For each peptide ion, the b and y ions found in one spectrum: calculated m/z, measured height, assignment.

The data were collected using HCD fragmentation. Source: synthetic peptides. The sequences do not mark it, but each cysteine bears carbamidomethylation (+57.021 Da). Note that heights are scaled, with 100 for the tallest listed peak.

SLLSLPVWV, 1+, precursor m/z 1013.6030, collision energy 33
201.123 57 b_2
304.166 100 y_2
314.207 22 b_3
401.239 22 b_4
403.234 4 y_3
500.287 43 y_4
514.324 3 b_5
613.371 3 y_5
896.524 4 b_8

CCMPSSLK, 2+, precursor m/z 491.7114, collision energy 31
147.113 19 y_1
260.197 7 y_2
266.160 4 y_5++
321.069 49 b_2
331.681 1 y_6++
347.229 8 y_3
411.696 2 y_7++
434.261 9 y_4
452.109 19 b_3
531.314 100 y_5
662.354 68 y_6
723.226 3 b_6
822.385 22 y_7
836.310 1 b_7

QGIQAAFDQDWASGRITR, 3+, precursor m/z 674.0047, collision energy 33
175.119 26 y_1
186.087 21 b_2
273.180 2 y_4++
276.167 4 y_2
299.171 16 b_3
380.725 3 y_7++
389.251 4 y_3
427.230 3 b_4
473.764 84 y_8++
498.267 4 b_5
531.278 5 y_9++
569.304 3 b_6
595.307 100 y_10++
652.821 32 y_11++
726.355 65 y_12++
760.442 3 y_7
761.873 83 y_13++
797.392 91 y_14++
861.421 24 y_15++
872.924 11 b_16++
946.474 27 y_17++
959.458 3 b_9
1061.549 3 y_9
1189.607 3 y_10

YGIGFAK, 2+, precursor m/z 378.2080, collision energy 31
147.113 38 y_1
211.624 1 y_4++
218.150 84 y_2
221.092 27 b_2
268.166 1 y_5++
365.218 25 y_3
391.198 1 b_4
422.240 90 y_4
535.324 26 y_5
592.345 100 y_6
609.303 1 b_6

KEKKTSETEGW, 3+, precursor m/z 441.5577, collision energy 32
205.097 100 y_1
258.145 14 b_2
262.119 61 y_2
351.711 3 b_6++
386.240 12 b_3
416.232 9 b_7++
466.756 22 b_8++
514.335 7 b_4
531.277 16 b_9++
533.264 7 y_9++
559.788 33 b_10++
615.382 5 b_5
831.457 12 b_7
932.505 8 b_8

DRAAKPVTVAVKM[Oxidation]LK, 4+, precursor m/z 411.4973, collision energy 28
147.113 8 y_1
260.197 3 y_2
268.167 3 y_4++
271.656 6 b_5++
272.135 2 b_2
317.701 7 y_5++
320.182 9 b_6++
343.172 7 b_3
353.220 8 y_6++
367.895 100 y_10+++
369.716 8 b_7++
370.221 4 b_11+++
402.754 4 y_7++
407.232 30 y_3
410.593 2 y_11+++
414.210 73 b_4
420.240 13 b_8++
453.278 18 y_8++
469.775 12 b_9++
499.625 4 b_14+++
502.812 18 y_9++
505.293 16 b_10++
535.327 17 y_4
542.305 62 b_5
551.339 76 y_10++
554.827 3 b_11++
618.875 5 b_12++
634.396 10 y_5
705.433 13 y_6
804.501 4 y_7
905.549 11 y_8

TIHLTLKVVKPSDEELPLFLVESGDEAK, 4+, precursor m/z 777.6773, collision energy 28
147.113 18 y_1
215.139 15 b_2
218.150 13 y_2
347.193 8 y_3
352.198 29 b_3
417.696 9 y_8++
462.219 7 y_4
465.282 13 b_4
519.241 36 y_5
547.772 6 y_10++
564.317 10 b_15+++
566.330 12 b_5
602.012 19 b_16+++
606.273 66 y_6
634.363 21 b_17+++
652.840 19 y_12++
672.058 7 b_18+++
721.080 5 b_19+++
735.316 79 y_7
773.904 6 y_14++
781.451 7 b_14++
810.432 8 y_22+++
834.384 100 y_8
838.425 11 y_15++
845.972 22 b_15++
902.514 80 b_16++
919.504 5 y_25+++
947.468 61 y_9
1005.646 17 b_9
1007.583 42 b_18++
1081.117 38 b_19++
1094.536 35 y_10
1101.562 8 y_20++
1137.659 17 b_20++